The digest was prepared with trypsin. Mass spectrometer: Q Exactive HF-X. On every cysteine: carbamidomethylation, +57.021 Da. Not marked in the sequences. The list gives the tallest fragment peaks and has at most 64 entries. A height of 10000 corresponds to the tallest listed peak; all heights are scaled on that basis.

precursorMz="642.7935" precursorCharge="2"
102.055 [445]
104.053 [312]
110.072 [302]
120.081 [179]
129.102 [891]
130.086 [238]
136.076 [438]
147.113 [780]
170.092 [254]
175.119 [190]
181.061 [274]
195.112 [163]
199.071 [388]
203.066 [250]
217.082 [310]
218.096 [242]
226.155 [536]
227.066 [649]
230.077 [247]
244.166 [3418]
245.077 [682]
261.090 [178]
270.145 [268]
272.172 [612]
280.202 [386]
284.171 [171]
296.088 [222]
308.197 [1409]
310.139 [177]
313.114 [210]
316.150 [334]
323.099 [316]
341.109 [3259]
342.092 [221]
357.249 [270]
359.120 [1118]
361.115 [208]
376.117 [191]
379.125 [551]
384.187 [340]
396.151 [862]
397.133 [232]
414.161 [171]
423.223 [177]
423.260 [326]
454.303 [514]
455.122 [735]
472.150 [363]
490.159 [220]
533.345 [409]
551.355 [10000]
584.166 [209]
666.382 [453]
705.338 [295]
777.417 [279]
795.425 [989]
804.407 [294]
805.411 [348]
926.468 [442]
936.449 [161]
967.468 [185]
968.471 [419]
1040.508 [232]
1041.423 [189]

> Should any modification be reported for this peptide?
No, none to report.

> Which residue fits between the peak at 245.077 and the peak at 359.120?
The residue mass of asparagine (N) is 114.043, which matches the gap of 114.043.

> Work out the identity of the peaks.
y5 at 551.36, y2 at 244.17, b3-18 at 341.11, int. PPL at 308.20, b3 at 359.12, y7 at 795.43, y1-18 at 129.10, y1 at 147.11, b2 at 245.08, b2-18 at 227.07, y2-18 at 226.16, y4 at 454.30, y6 at 666.38, a1 at 102.06, y8 at 926.47, b4-18 at 472.15, imm(M) at 104.05, a2 at 217.08, y7-18 at 777.42, y3 at 357.25, int. DN at 230.08, y1-17 at 130.09, y9 at 1040.51, b3-17 at 342.09, b4 at 490.16, int. DNM at 361.12, int. MED at 376.12, b9 at 1041.42, int. ME at 261.09, int. DPP at 310.14, int. DPPL at 423.22, int. PP at 195.11

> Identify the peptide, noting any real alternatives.
EDNMEDPPLPK - 0.99

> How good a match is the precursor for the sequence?
Computed m/z 642.7925, giving +1.6 ppm error.

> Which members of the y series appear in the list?
y1, y2, y3, y4, y5, y6, y7, y8 and y9.